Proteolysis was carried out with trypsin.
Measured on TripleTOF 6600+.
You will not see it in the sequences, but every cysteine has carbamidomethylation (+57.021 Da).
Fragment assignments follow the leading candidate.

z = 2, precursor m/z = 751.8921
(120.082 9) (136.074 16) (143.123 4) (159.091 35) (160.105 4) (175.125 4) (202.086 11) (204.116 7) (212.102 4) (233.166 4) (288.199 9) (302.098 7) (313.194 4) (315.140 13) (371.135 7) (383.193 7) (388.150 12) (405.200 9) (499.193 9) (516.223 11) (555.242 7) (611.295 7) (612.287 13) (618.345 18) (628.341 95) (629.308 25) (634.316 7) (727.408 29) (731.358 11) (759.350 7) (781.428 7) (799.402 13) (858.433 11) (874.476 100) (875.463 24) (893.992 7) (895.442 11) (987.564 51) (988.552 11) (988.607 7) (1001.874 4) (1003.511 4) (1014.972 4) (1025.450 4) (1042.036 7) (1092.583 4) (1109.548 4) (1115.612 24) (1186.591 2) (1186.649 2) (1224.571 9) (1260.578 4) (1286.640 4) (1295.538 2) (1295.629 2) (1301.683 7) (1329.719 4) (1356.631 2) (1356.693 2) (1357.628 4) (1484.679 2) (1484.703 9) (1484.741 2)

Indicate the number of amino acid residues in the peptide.
The peptide has 12 residues.

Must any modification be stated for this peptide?
No, none.

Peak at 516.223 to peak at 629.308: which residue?
The residue matching the gap of 113.085 is leucine or isoleucine (L/I), residue mass 113.084.

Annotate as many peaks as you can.
288.199 y2, 628.341 y5, 727.408 y6, 874.476 y7, 987.564 y8, 1115.612 y9, 1301.683 y10, 516.223 b4, 629.308 b5, 371.135 b3-17, 499.193 b4-17, 611.295 b5-18, 612.287 b5-17, 759.350 b6-17, 120.082 imm F, 159.091 imm W

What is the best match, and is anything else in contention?
1) SNWQIFVPQDLR (very high)
Likely also present: FLSNNSDVHSLAAQLLADDVNYPTTTAK (4+, m/z 752.13): 618.345 y6, 1109.548 y10, 1224.571 y11, 1484.703 b14